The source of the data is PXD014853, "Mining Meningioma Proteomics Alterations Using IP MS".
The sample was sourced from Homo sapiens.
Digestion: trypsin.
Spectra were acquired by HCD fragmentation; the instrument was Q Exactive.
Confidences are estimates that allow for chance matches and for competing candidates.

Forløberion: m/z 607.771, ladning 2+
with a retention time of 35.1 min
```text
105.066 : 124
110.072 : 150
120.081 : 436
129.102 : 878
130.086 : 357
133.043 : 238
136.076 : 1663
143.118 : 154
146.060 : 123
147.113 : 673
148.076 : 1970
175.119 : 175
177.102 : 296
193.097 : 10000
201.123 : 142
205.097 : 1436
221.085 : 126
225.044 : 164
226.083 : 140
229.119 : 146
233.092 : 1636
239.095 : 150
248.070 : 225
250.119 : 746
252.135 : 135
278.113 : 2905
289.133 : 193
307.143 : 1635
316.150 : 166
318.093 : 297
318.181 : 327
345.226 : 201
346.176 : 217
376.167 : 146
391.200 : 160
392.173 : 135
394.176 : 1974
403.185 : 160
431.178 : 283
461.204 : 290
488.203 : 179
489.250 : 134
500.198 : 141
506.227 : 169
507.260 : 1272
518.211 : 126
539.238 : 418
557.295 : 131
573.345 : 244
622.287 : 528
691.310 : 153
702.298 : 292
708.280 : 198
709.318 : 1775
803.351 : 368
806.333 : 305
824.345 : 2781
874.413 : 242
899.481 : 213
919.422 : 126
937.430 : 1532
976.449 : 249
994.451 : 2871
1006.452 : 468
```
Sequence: (cam)-YGLDSDLSC(cam)K, favoured
Marked peaks: 129.102: y1-H2O+ | 130.086: y1-NH3+ | 133.043: immonium C(cam) | 136.076: immonium Y | 147.113: y1+ | 193.097: a1+ | 201.123: int. LS | 229.119: int. LD | 248.070: int. SC(cam) | 250.119: a2+ | 278.113: b2+ | 289.133: y2-H2O+ | 307.143: y2+ | 316.150: int. LDS | 318.093: int. DSD | 376.167: y3-H2O+ | 391.200: b3+ | 394.176: y3+ | 403.185: int. SDLS | 431.178: int. LDSD | 489.250: y4-H2O+ | 506.227: b4+ | 507.260: y4+ | 622.287: y5+ | 691.310: y6-H2O+ | 708.280: b6+ | 709.318: y6+ | 803.351: b7-H2O+ | 806.333: y7-H2O+ | 824.345: y7+ | 919.422: y8-H2O+ | 937.430: y8+ | 976.449: y9-H2O+ | 994.451: y9+